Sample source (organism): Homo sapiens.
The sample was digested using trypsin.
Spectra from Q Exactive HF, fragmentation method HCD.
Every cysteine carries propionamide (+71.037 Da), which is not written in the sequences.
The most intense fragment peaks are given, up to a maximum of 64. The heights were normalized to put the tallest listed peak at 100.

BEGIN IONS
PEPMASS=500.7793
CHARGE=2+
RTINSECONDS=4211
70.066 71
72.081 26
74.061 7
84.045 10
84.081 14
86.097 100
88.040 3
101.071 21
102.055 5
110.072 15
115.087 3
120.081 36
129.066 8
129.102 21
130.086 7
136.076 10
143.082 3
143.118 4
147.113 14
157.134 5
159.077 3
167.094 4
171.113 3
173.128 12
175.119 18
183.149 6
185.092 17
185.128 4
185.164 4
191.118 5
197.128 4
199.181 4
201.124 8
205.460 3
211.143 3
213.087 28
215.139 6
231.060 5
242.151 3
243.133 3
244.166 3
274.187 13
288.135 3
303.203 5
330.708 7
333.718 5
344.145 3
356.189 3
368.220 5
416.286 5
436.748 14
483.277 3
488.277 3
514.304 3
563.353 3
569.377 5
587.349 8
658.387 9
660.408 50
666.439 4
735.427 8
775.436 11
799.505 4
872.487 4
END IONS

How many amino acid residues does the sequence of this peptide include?
Residue count: 10.

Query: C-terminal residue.
K (lysine).

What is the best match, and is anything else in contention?
GAPDPFLGVK
Assignment confidence: 99%

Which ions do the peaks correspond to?
immonium P at 70.066 | immonium V at 72.081 | immonium K-NH3 at 84.081 | immonium L/I at 86.097 | immonium D at 88.040 | a2+ at 101.071 | immonium F at 120.081 | b2+ at 129.066 | y1-H2O+ at 129.102 | y1-NH3+ at 130.086 | int LG-CO at 143.118 | y1+ at 147.113 | int LG at 171.113 | int PD-CO at 185.092 | int PD at 213.087 | y3+ at 303.203 | y6++ at 330.708 | y4+ at 416.286 | y8++ at 436.748 | int PFLGV at 514.304 | y5+ at 563.353 | y6+ at 660.408 | y7+ at 775.436 | y8+ at 872.487

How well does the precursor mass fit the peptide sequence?
The computed m/z is 500.7767; the error is therefore +5.1 ppm.

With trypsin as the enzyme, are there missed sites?
Count: 0.

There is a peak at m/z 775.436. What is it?
m/z 775.436 is assigned as y7+, that is, the last 7 residues (DPFLGVK), charge 1+.